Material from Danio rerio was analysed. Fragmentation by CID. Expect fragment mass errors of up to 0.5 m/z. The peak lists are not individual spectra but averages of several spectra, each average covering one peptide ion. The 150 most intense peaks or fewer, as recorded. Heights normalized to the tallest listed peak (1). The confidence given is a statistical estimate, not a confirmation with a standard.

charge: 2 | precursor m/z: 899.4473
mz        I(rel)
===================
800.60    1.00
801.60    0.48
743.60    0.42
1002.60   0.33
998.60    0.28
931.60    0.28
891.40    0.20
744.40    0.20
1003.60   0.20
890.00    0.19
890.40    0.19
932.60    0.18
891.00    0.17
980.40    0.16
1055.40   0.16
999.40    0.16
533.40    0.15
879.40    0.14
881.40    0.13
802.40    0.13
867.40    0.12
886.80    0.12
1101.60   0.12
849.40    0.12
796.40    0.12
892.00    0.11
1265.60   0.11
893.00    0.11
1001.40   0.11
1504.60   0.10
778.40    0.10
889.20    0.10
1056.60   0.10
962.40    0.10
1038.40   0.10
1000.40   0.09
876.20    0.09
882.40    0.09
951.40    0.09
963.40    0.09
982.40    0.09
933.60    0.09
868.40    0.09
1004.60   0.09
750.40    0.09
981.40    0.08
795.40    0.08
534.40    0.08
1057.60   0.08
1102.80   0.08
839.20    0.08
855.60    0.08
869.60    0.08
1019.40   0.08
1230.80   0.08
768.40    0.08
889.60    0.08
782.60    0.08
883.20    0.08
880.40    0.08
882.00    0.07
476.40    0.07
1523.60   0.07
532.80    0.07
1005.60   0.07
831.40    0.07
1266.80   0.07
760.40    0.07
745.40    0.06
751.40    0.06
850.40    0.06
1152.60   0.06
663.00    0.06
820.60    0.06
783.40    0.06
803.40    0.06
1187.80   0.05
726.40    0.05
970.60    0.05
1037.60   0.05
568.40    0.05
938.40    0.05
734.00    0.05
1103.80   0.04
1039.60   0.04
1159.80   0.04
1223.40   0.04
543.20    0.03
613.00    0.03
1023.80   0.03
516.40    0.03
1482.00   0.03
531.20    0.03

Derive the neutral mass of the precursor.
The m/z less the proton mass (1.00728), all multiplied by 2, is 1796.880 Da.

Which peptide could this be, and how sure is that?
1) MVSSYEVAMGPLGSITR 0.99

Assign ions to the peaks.
800.60 → y8
801.60 → y8 13C
743.60 → y7
1002.60 → y10
998.60 → b9
931.60 → y9
744.40 → y7 13C
1003.60 → y10 13C
890.40 → parent-H2O(2+)
932.60 → y9 13C
980.40 → b9-H2O
1055.40 → b10
999.40 → b9 13C
533.40 → y5
867.40 → b8
1101.60 → y11
849.40 → b8-H2O
796.40 → b7
1265.60 → b12
778.40 → b7-H2O
1056.60 → b10 13C
868.40 → b8 13C
981.40 → b9-H2O 13C
1230.80 → y12
768.40 → a7
782.60 → y8-H2O
476.40 → y4
850.40 → b8-H2O 13C
1152.60 → b11
726.40 → y7-NH3
970.60 → a9
1037.60 → b10-H2O
568.40 → b5
516.40 → y5-NH3

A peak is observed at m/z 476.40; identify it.
The m/z 476.40 peak is y4, meaning the last 4 residues (SITR), charge 1+.

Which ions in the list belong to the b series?
b5, b7, b8, b9, b10, b11 and b12.